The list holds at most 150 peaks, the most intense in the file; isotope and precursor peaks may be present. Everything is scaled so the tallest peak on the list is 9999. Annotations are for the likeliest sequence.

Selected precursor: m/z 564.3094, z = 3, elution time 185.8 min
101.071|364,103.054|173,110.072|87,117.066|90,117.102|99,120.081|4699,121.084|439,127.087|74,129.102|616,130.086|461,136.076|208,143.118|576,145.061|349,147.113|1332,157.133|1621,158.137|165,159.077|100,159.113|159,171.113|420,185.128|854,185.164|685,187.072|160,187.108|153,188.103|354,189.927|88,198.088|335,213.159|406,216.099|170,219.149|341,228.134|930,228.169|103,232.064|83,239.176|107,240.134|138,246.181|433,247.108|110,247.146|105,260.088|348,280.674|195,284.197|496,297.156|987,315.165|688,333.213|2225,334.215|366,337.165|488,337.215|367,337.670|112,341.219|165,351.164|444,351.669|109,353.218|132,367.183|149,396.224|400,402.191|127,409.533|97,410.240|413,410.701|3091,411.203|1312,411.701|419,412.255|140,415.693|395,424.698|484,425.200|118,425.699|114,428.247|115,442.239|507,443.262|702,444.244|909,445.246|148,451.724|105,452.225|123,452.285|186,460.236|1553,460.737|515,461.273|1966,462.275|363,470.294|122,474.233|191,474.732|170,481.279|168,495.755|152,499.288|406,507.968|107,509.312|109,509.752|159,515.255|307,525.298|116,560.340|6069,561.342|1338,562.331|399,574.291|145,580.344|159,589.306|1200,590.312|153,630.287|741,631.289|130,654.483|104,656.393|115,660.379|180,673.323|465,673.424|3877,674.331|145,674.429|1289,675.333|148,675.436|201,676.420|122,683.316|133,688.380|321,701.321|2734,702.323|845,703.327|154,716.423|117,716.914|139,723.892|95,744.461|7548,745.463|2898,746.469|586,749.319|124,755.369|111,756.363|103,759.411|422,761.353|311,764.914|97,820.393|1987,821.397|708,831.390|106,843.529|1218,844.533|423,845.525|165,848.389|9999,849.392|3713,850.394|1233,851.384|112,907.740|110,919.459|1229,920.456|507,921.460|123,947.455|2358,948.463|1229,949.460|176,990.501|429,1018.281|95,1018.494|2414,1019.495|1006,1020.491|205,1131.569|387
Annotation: Imm-Q 101.071, a2 117.066, Imm-F 120.081, Imm-F isotope 121.084, y1-H2O 129.102, y1-NH3 130.086, int(VA-CO) 143.118, b2 145.061, y1 147.113, int(AI-CO) 157.133, int(AI-CO) isotope 158.137, int(DA-CO) 159.077, int(SV-CO) 159.113, int(VA) 171.113, int(AI) 185.128, int(IV-CO) 185.164, int(DA) 187.072, int(SV) 187.108, int(QS-CO) 188.103, int(QS-H2O) 198.088, int(IV) 213.159, int(QS) 216.099, int(FV-CO) 219.149, int(VQ) 228.134, y2-H2O 228.169, y2 246.181, int(FV) 247.146, b3 260.088, y5++ 280.674, int(VAI) 284.197, int(VQS-H2O) 297.156, int(VQS) 315.165, y3 333.213, y3 isotope 334.215, y6++ 337.215, int(IVQ) 341.219, b7++ 351.164, b7++ isotope 351.669, int(AIVQ) 412.255, b8-H2O++ 415.693, b8++ 424.698, b8++ isotope 425.200, b8++ 2nd isotope 425.699, int(IVQS) 428.247, int(VRDA) 442.239, y4-H2O 443.262, y4-NH3 444.244, y4-NH3 isotope 445.246, y4 461.273, y4 isotope 462.275, b9++ 474.233, b9++ isotope 474.732, b10++ 509.752, b5 515.255, y5 560.340, y5 isotope 561.342, b6 630.287, b6 isotope 631.289, y6-NH3 656.393, a7 673.323, y6 673.424, a7 isotope 674.331, y6 isotope 674.429, y6 2nd isotope 675.436, b7-H2O 683.316, b7 701.321, b7 isotope 702.323, b7 2nd isotope 703.327, y13++ 716.423, y7 744.461, y7 isotope 745.463, y7 2nd isotope 746.469, a8 820.393, a8 isotope 821.397, y8 843.529, y8 isotope 844.533, b8 848.389, b8 isotope 849.392, b8 2nd isotope 850.394, a9 919.459, a9 isotope 920.456, a9 2nd isotope 921.460, b9 947.455, b9 isotope 948.463, b9 2nd isotope 949.460, a10 990.501, b10 1018.494, b10 isotope 1019.495, b10 2nd isotope 1020.491, b11 1131.569
Ranked matches:
  SGDVRDAFVAIVQSVK, probability 99%
Elemental formula: C74H123N21O24 | Calculated mass: 1689.9050 Da | Intensity explained: 84% | Backbone bonds with an ion: 13 of 15 | From protein: Annexin A6 (ANXA6, P08133) | Protein's organism: Homo sapiens | Observed mass: 1689.906 Da | Stretches of unproven order: S1-G2, V4-R5

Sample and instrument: Sampled organism(s): Homo sapiens. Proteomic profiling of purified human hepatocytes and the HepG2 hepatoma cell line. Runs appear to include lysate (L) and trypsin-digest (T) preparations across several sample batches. Experimental condition: method: Q Exactive, LC-MS/MS. Ions fragmented via HCD.